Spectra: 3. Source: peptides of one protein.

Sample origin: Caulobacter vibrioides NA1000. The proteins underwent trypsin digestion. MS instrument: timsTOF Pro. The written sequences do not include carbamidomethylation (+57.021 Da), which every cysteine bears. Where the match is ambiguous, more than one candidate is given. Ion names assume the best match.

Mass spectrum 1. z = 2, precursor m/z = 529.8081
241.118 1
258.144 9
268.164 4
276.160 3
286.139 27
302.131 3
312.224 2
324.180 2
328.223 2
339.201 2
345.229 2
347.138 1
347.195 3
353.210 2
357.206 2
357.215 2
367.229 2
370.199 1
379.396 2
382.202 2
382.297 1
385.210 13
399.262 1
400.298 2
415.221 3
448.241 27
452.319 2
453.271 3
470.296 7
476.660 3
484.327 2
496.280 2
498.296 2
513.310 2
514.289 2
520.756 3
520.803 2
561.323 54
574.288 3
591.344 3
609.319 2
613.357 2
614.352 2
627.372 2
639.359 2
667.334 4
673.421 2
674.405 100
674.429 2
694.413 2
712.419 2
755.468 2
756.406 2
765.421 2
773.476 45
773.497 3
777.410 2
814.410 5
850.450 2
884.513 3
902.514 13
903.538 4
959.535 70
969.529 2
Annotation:
* 276.16 = y2
* 347.20 = y3
* 448.24 = y4
* 561.32 = y5
* 674.41 = y6
* 773.48 = y7
* 902.51 = y8
* 959.54 = y9
* 286.14 = b3
* 385.21 = b4
* 498.30 = b5
* 712.42 = b7
* 755.47 = y7-H2O
* 884.51 = y8-H2O
* 694.41 = b7-H2O
* 258.14 = a3
* 357.22 = a4
* 470.30 = a5
* 520.80 = parent-H2O^2
* 328.22 = int(IIT)
* 399.26 = int(IITA)
* 415.22 = int(ITAQ(+0.98))
Putative IDs:
#1 VGEVIITAQ(+0.98)K (prob. 0.98)

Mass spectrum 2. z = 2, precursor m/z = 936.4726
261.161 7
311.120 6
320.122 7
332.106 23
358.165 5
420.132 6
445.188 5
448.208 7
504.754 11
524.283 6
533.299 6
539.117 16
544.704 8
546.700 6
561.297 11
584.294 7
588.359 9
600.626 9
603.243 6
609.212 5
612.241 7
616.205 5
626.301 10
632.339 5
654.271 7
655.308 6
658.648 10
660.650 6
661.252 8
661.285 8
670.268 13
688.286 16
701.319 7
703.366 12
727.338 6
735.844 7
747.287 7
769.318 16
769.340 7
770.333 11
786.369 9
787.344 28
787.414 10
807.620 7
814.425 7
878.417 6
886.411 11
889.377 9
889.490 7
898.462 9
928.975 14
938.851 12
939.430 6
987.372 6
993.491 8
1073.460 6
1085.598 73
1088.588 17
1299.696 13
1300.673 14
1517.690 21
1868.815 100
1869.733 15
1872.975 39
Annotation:
* 448.21 = y4
* 561.30 = y5
* 632.34 = y6
* 703.37 = y7
* 889.49 = y9
* 1085.60 = y11
* 1299.70 = y13
* 332.11 = b3
* 445.19 = b4
* 688.29 = b6
* 787.34 = b7
* 670.27 = b6-H2O
* 769.34 = b7-H2O
* 770.33 = b7-NH3
Putative IDs:
#1 SEN(+0.98)LQDVPVSVAAISGER (prob. 0.95)

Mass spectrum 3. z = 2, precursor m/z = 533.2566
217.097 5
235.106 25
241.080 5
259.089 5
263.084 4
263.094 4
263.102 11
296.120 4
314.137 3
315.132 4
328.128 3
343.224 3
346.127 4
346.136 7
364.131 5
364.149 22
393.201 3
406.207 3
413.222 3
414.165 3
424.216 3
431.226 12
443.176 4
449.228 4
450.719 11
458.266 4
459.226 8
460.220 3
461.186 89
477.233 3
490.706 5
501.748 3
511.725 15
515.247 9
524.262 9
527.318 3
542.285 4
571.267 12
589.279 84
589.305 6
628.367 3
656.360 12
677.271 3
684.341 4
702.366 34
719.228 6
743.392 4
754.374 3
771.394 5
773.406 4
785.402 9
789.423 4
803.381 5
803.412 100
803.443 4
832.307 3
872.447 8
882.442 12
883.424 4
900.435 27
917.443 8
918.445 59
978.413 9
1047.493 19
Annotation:
* 364.13 = y3
* 461.19 = y4
* 589.28 = y5
* 702.37 = y6
* 803.41 = y7
* 263.10 = b2
* 364.15 = b3
* 477.23 = b4
* 918.45 = b8
* 259.09 = y2-H2O
* 346.13 = y3-H2O
* 443.18 = y4-H2O
* 571.27 = y5-H2O
* 785.40 = y7-H2O
* 393.20 = y7-H2O^2
* 346.14 = b3-H2O
* 459.23 = b4-H2O
* 771.39 = b7-H2O
* 900.44 = b8-H2O
* 450.72 = b8-H2O^2
* 235.11 = a2
Putative IDs:
#1 FDTIKPSEE (prob. 0.99)

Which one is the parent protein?
TonB-dependent receptor (CCNA_02048, A0A0H3C9P0).

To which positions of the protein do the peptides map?
VGEVIITAQK (38-47), SENLQDVPVSVAAISGER (49-66), FDTIKPSEE (165-173).

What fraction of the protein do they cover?
Coverage = 37/726 residues = 5%.